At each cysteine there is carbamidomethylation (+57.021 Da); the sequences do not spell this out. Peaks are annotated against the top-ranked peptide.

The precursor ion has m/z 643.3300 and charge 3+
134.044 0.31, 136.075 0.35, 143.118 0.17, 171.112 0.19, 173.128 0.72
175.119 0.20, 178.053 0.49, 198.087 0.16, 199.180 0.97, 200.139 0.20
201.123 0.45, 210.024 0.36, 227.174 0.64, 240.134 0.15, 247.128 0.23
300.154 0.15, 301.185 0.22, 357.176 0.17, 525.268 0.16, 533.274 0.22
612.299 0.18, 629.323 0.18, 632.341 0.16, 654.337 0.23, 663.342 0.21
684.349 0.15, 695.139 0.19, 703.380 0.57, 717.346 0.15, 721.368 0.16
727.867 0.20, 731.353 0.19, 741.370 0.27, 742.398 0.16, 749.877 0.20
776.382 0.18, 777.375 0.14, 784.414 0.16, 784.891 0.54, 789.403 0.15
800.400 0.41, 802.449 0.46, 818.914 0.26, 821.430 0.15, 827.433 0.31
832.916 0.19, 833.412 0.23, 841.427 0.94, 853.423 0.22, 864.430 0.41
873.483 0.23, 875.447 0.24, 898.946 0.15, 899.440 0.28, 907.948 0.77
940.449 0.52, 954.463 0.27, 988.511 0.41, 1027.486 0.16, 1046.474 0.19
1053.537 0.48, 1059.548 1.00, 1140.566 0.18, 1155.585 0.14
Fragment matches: 134.044 is y1 +D, 247.128 is y2 +I, 875.447 is y8, 864.430 is y15 2+, 907.948 is y16 2+ +S, 201.123 is b2 +IS, 954.463 is b8, 1053.537 is b9 +V, 1140.566 is b10 +S, 663.342 is b12 2+ +KG, 784.414 is b14 2+ +LE, 841.427 is b15 2+ +N, 777.375 is y13-H2O 2+, 898.946 is y16-H2O 2+, 899.440 is y16-NH3 2+, 240.134 is b3-H2O, 654.337 is b12-H2O 2+, 832.916 is b15-NH3 2+, 173.128 is a2, 300.154 is internal-GLE, 357.176 is internal-LEN, 136.075 is Y immonium, 833.412 is b15-NH3 2+ 13C
Shortlist: {"ISGVDRYYVSKGLENID": "99%"}
Mods: none | Molecular formula: C85H134N22O29 | Monoisotopic mass: 1926.9687 Da | Precursor error: -0.3 ppm | Matched intensity: 38% | Protein: NADH dehydrogenase [ubiquinone] 1 alpha subcomplex subunit 1 (NDUFA1, O15239) | Protein positions: 54-70 | Neutral mass: 1926.968 Da | Stretches of unproven order: G3-Y8, K11-G12, L13-E14

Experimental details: Organisms in this study: Homo sapiens and Mus musculus. The protease here was trypsin. The spectra were recorded on Q Exactive.